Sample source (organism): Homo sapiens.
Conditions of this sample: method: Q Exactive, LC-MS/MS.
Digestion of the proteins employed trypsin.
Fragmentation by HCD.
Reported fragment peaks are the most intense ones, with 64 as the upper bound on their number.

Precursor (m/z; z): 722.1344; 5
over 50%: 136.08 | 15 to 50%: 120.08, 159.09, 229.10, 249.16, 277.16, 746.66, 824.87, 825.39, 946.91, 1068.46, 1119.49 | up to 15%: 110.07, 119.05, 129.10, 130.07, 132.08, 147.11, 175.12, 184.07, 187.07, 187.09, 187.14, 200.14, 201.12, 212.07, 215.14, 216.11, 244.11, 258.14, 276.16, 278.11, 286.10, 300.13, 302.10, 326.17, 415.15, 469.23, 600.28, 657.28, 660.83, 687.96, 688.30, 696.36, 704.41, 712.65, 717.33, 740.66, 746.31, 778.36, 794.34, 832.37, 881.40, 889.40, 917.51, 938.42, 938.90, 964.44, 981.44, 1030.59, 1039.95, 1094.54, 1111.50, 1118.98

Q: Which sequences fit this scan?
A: NNAGFLSYNIYLTGWDESQANHFAVHHDEEK
Match confidence: 99%

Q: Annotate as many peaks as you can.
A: immonium Y = 136.08 | internal IY-28 = 249.16 | immonium W = 159.09 | y16^2 = 946.91 | immonium F = 120.08 | y19^2 M+1 = 1119.49 | y18^2 = 1068.46 | y14^2 = 824.87 | internal IY = 277.16 | b2 = 229.10 | y19^2 = 1118.98 | y15^2 = 889.40 | internal LT-28 = 187.14 | b3 = 300.13 | y8 = 964.44 | internal LT = 215.14 | b9 = 981.44 | internal YN = 278.11 | y1-18 = 129.10 | immonium H = 110.07 | b2-17 = 212.07 | y5 = 657.28 | y1 = 147.11 | y18^3 = 712.65 | b10 = 1094.54 | y2-17^2 = 130.07 | y6 = 794.34 | b6-17 = 600.28 | y2-18 = 258.14 | y12^2 = 717.33 | internal LS = 201.12 | y2 = 276.16 | y17^2 = 1039.95 | y9 = 1111.50